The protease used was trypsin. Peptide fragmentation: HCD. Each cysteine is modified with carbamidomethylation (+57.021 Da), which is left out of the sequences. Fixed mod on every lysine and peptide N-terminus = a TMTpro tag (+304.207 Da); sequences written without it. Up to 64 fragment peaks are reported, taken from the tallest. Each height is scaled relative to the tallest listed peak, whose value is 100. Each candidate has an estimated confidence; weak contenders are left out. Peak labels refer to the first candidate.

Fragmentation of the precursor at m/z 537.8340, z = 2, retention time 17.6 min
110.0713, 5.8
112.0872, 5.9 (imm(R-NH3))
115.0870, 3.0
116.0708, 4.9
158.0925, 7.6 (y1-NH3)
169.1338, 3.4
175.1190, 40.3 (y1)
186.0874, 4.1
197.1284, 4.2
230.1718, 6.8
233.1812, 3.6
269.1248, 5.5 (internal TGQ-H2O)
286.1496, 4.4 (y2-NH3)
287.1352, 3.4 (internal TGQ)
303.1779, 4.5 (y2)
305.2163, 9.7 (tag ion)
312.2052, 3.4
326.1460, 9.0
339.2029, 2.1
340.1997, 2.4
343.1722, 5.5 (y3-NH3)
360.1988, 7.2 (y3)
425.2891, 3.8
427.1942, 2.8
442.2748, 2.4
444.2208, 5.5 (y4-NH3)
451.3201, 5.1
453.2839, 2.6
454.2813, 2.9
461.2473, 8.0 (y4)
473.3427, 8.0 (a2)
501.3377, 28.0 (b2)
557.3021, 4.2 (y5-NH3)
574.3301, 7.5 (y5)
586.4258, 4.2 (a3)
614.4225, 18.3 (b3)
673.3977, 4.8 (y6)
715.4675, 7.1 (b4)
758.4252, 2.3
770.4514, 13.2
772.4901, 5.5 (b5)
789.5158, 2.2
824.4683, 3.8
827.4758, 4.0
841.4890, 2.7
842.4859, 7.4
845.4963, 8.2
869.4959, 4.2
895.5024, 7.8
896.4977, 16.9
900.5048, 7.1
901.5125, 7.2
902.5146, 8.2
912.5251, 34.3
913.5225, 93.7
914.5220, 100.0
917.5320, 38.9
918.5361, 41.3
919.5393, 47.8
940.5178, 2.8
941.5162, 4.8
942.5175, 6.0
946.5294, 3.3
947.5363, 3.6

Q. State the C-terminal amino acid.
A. R, arginine.

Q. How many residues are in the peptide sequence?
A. 7 residues.

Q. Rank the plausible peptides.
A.
1. PVLTGQR: secure, 99%

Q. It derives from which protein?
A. eIF5-mimic protein 1 (BZW2, Q9Y6E2), residues 7 to 13.

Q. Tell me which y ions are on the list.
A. y1, y2, y3, y4, y5 and y6.

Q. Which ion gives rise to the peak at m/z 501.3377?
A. At m/z 501.3377 the ion is b2, which denotes the first 2 residues (PV), charge 1+.

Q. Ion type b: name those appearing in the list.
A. b2, b3, b4 and b5.